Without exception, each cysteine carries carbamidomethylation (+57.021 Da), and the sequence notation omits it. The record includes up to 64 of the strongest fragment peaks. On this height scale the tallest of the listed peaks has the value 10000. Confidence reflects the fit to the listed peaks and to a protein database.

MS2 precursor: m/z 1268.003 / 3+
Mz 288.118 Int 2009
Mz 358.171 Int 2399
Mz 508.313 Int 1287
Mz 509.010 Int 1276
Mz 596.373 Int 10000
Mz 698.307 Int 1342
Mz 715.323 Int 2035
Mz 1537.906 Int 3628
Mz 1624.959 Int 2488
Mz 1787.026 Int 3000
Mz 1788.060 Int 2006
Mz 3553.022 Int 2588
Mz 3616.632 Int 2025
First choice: VSNGVEEVTLADSVGNPTFVYSPILNVEKFPPALAK
Probability correct: 0.60
Neutral mass: 3800.987 Da
Ion assignments: 596.37: y(6); 1787.03: y(16); 358.17: b(4); 715.32: b(7); 698.31: b(7)-NH3

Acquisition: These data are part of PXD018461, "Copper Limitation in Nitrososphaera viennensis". Source organism: Nitrososphaera viennensis EN76. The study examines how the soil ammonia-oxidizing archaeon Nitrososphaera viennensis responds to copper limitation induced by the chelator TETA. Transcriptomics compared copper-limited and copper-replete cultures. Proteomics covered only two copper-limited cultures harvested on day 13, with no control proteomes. Conditions of this sample: strain: EN76; material: cells; treatment: copper limitation (TETA chelator); time: 13 days; extract: TRIzol protein extract. Peptides were produced with trypsin as the protease. Spectra from Q Exactive Plus. Multiply charged fragments may be listed at their singly charged m/z, since the data were charge-deconvoluted.